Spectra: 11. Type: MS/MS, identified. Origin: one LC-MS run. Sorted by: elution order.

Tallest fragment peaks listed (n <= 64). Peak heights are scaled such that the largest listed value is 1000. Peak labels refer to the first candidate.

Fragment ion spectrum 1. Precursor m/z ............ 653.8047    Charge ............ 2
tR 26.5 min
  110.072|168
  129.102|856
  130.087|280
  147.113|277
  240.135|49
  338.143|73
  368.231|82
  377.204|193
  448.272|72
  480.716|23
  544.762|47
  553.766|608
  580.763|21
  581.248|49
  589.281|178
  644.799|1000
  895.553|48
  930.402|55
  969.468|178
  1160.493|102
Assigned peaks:
110.072,immonium H
129.102,y1-H2O
130.087,y1-NH3
147.113,y1
338.143,b3
377.204,y3
544.762,y9-H2O(2+)
553.766,y9(2+)
580.763,b10(2+)
589.281,y10(2+)
644.799,prec-H2O(2+)
930.402,b8
969.468,y8
1160.493,b10
Best candidate: EAHSARYDTEK
P(correct): 0.99
Close rivals: nothing close

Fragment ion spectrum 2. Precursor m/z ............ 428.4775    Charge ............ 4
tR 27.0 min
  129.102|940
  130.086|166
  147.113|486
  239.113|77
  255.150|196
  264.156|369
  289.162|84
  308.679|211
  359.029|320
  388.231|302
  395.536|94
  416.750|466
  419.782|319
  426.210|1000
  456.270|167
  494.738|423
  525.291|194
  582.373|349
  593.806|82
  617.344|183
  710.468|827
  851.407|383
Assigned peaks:
255.150,b6-H2O(2+)
264.156,b6(2+)
289.162,y2
388.231,y3
395.536,y10(3+)
426.210,y7(2+)
456.270,b5
494.738,y8(2+)
525.291,y4
593.806,b12(2+)
851.407,y7
Best candidate: GRGGKAPVHPNDHVNR
P(correct): 0.90
Close rivals: nothing close

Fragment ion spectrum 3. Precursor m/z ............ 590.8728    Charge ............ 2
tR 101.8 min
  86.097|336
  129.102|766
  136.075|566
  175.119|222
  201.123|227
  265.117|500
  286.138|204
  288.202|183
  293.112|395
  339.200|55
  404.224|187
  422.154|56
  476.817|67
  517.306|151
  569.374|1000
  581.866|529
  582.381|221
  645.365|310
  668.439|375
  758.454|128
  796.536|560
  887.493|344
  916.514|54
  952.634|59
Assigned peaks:
175.119,y1
201.123,a2
286.138,b3
476.817,y9(2+)
569.374,y5
581.866,prec-H2O(2+)
668.439,y6
796.536,y7
952.634,y9
Best candidate: EVGVKVPVVVR
P(correct): 0.99
Close rivals: nothing close

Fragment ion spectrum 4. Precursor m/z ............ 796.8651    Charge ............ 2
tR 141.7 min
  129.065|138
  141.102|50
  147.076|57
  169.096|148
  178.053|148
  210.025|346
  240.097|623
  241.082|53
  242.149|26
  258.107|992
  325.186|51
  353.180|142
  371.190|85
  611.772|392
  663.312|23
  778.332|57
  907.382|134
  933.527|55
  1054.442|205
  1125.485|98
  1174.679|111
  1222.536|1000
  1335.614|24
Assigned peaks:
141.102,internal-PA-CO
169.096,internal-PA
240.097,b2-H2O
241.082,b2-NH3
242.149,internal-QL
258.107,b2
353.180,b3-H2O
371.190,b3
611.772,y11(2+)
663.312,y6
778.332,y7
907.382,y8
1054.442,y9
1125.485,y10
1222.536,y11
1335.614,y12
Best candidate: EQLPAFEDEMNAAK
P(correct): 0.99
Close rivals: nothing close

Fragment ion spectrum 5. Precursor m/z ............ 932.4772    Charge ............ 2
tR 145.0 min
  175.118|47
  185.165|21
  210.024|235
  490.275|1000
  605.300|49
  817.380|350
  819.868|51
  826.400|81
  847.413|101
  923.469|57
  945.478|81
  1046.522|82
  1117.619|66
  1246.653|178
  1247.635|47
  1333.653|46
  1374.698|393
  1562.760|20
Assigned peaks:
175.118,y1
185.165,a2
490.275,y4
605.300,y5
817.380,y7
826.400,y15(2+)
923.469,prec-H2O(2+)
945.478,y8
1046.522,y9
1246.653,y11
1333.653,y12
1374.698,b13
Best candidate: VIGNFSSLTKPDDPAFR
P(correct): 0.90
Close rivals: nothing close

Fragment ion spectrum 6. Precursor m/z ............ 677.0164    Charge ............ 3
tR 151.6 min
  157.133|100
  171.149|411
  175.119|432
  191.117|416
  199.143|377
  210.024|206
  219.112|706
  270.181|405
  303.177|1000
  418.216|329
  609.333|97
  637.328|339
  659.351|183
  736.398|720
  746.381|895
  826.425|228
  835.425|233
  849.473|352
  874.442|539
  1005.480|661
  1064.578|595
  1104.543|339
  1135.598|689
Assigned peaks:
171.149,a2
175.119,y1
199.143,b2
270.181,b3
303.177,y2
659.351,y5
746.381,y6
826.425,b8
874.442,y7
1005.480,y8
1104.543,y9
Best candidate: VVAIVDNDVVMQSQLDQR
P(correct): 0.99
Close rivals: nothing close

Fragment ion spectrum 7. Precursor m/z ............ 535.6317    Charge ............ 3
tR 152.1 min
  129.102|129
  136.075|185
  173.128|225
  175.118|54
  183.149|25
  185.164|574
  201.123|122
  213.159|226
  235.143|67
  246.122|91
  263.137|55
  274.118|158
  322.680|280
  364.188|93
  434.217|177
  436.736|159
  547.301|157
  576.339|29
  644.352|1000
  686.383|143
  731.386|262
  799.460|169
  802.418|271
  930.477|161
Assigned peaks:
136.075,immonium Y
173.128,internal-VT-CO
175.118,y1
185.164,a2
201.123,internal-VT
213.159,b2
235.143,internal-VY-CO
263.137,internal-VY
322.680,y5(2+)
364.188,internal-TVY
434.217,y3
547.301,y4
576.339,b5
644.352,y5
731.386,y6
802.418,y7
930.477,y8
Best candidate: LVTVYVQASPLVC(cam)R
P(correct): 0.99
Close rivals: nothing close

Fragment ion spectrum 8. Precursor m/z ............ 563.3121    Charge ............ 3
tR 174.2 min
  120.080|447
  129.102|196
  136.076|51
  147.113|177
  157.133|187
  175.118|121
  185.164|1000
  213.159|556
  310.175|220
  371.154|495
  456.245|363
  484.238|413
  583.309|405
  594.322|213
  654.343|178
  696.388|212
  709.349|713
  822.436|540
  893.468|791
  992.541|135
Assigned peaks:
129.102,y1-H2O
136.076,immonium Y
147.113,y1
185.164,a2
213.159,b2
310.175,y2
371.154,internal-PSEG
484.238,internal-PSEGI
583.309,b6
594.322,y5
696.388,b7
709.349,y6
822.436,y7
893.468,y8
992.541,y9
Best candidate: VLPSEGIVALDNGIYK
P(correct): 0.99
Close rivals: nothing close

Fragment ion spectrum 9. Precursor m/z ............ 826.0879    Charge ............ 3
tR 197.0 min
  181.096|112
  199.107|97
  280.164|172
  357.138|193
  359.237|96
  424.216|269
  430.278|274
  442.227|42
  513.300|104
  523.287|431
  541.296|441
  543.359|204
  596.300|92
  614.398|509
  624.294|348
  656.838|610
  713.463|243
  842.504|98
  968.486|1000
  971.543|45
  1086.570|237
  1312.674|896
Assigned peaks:
181.096,internal-PT-H2O
199.107,internal-PT
357.138,internal-PGSD
359.237,y3
424.216,b5-H2O
430.278,y4
442.227,b5
513.300,a6
523.287,b6-H2O
541.296,b6
543.359,y5
614.398,y6
656.838,y12(2+)
713.463,y7
842.504,y8
968.486,y19(2+)
971.543,y9
1086.570,y10
1312.674,y12
Best candidate: SGVPTVPGSDGPLPEDEEVALAIAR
P(correct): 0.90
Close rivals: nothing close

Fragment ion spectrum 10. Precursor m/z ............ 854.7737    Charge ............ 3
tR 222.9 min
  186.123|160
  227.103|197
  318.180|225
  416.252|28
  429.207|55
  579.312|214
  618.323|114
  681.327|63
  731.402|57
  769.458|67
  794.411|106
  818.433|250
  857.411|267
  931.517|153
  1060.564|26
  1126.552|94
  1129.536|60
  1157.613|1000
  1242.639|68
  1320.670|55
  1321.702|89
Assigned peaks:
227.103,internal-PE
318.180,b3
579.312,y10(2+)
618.323,y5
731.402,y6
818.433,y7
931.517,y8
1060.564,y9
1129.536,b11
1157.613,y10
1242.639,b12
1320.670,y11
Best candidate: VAFMPQGLGNNLYPELSISENIR
P(correct): 0.90
Close rivals: nothing close

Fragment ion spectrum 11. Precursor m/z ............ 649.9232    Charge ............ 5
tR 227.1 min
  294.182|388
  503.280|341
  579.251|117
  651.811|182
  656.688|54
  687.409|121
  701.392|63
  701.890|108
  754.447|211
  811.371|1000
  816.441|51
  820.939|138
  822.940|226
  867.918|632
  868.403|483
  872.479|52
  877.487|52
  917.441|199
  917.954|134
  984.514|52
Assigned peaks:
503.280,y4
651.811,b11(2+)
687.409,y6
811.371,b14(2+)
816.441,y7
867.918,b15(2+)
917.441,b16(2+)
Best candidate: QRFEADARQEAFGDLVQASFYEAIVEQK
P(correct): 0.90
Close rivals: nothing close

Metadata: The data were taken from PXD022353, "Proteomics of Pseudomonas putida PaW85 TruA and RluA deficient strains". organism=Pseudomonas putida KT2440. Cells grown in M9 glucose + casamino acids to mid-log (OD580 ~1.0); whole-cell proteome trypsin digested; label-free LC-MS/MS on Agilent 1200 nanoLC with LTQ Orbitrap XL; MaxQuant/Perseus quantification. Sample details: strain: PaW85 (KT2440 isogenic); material: whole cells; genotype: rluA deletion; medium: M9 glucose + casamino acids; time: mid-log phase. Protein digestion was performed with trypsin. Acquired on LTQ Orbitrap XL.